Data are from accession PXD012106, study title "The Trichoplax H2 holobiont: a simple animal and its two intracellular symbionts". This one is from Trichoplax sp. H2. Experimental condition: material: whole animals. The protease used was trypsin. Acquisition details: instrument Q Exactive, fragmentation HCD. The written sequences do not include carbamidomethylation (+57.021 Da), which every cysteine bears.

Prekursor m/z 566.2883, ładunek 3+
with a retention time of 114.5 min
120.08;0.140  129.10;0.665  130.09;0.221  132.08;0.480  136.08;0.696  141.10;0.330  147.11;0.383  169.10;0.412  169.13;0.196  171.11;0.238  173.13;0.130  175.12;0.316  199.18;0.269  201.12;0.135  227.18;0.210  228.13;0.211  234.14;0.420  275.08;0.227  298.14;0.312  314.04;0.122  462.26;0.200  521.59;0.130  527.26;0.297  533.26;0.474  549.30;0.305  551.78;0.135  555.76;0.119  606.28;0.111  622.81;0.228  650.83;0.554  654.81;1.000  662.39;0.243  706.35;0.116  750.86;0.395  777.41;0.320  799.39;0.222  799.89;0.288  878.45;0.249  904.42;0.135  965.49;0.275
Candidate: VPAEPTHSTDLSSLSR (firm)
Chemical formula: C71H117N21O27
Mass error: +0.2 ppm
Explained intensity: 39%
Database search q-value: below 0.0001
Peak identities: 169.13: a2; 175.12: y1; 298.14: internal-PAE; 462.26: y4; 533.26: y15^3; 549.30: y5; 551.78: y10^2; 650.83: y12^2; 662.39: y6; 706.35: y13-H2O^2; 750.86: y14^2; 777.41: y7; 799.39: y15^2; 799.89: y15^2+i; 878.45: y8; 965.49: y9